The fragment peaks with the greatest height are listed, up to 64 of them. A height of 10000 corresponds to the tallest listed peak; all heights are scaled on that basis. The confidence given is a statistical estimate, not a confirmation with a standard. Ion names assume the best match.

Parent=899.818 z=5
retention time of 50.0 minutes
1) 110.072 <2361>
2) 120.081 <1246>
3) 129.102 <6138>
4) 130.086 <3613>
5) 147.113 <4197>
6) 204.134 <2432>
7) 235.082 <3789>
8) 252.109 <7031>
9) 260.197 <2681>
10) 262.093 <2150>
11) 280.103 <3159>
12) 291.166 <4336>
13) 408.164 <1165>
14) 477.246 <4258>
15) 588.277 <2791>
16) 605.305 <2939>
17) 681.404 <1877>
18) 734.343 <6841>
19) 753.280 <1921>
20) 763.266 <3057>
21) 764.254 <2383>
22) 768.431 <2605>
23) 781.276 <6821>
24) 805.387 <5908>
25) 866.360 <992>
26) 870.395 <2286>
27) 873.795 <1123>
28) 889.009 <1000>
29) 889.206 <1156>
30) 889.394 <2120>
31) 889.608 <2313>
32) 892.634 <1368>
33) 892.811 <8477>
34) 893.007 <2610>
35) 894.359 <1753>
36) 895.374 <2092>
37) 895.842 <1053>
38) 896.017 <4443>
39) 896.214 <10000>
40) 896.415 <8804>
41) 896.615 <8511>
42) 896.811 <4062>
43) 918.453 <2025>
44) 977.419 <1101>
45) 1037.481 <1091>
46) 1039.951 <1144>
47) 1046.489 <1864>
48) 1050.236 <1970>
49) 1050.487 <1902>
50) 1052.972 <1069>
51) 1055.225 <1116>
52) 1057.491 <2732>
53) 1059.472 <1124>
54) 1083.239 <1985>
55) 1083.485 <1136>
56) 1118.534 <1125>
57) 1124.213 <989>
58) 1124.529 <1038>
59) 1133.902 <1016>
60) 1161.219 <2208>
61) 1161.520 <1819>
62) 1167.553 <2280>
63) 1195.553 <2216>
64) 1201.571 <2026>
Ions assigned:
| m/z | ion |
|---|---|
| 147.11 | y1 +K |
| 204.13 | y2 +G |
| 291.17 | y3 +S |
| 477.25 | y4 +W |
| 605.31 | y5 +Q |
| 734.34 | y6 +E |
| 805.39 | y7 +A |
| 129.10 | y1-H2O |
| 130.09 | y1-NH3 |
| 588.28 | y5-NH3 |
| 896.02 | precursor-H2O(5+) |
| 896.21 | precursor-NH3(5+) |
| 110.07 | imm(H) |
| 120.08 | imm(F) |
| 896.42 | precursor-NH3(5+) isotope |
| 896.62 | precursor-NH3(5+) 2nd isotope |
| 896.81 | precursor-NH3(5+) 3rd isotope |
Best candidate: EDWYRNHQEEDLTEFLC[Carbamidomethyl]ANHVLKGKDTSC[Carbamidomethyl]LAEQWSGK isolated at M+1
Assignment confidence: 55%
Runners-up: other (prob. 45%)
Neutral mass: 4494.054 Da (M+1 peak)

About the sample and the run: The analysed material came from Homo sapiens. The method of fragmentation was HCD.